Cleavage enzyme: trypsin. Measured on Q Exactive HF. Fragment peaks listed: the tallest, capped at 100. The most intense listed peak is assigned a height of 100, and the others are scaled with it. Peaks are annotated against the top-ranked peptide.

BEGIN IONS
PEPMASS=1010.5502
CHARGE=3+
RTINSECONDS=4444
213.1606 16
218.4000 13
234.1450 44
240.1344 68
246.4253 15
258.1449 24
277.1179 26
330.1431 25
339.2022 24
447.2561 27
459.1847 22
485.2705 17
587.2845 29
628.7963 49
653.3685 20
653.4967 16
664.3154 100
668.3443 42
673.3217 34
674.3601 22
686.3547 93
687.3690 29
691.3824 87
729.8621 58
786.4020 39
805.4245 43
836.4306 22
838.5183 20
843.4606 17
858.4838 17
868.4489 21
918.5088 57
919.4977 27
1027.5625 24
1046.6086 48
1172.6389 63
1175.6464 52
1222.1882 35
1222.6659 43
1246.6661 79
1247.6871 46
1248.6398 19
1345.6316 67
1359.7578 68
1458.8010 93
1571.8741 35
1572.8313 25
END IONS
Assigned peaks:
664.3154,b13-H2O^2
686.3547,b6
691.3824,y6
1246.6661,y11
1359.7578,y12
240.1344,EK-H2O internal
1345.6316,b13
1172.6389,y22^2
729.8621,b14^2
918.5088,y8
1175.6464,y10
628.7963,b12-H2O^2
1046.6086,y9
234.1450,y2
805.4245,y7
668.3443,b6-H2O
786.4020,b15^2
1222.1882,y23^2
673.3217,b13^2
587.2845,b5
447.2561,y4
919.4977,b18-NH3^2
277.1179,FE internal
330.1431,b3
258.1449,EK internal
459.1847,b4
674.3601,y6-NH3
485.2705,EKLN internal
213.1606,IV internal
Assignment: (-17.03)-QAFEKVGEATETALIVLAEKLNPFNVSK
Reliability: 99%
Chemical formula: C138H221N33O43
Calculated monoisotopic mass: 3028.6121 Da
Mass error: +5.5 ppm
Explained intensity: 73%
Precursor neutral mass: 3028.629 Da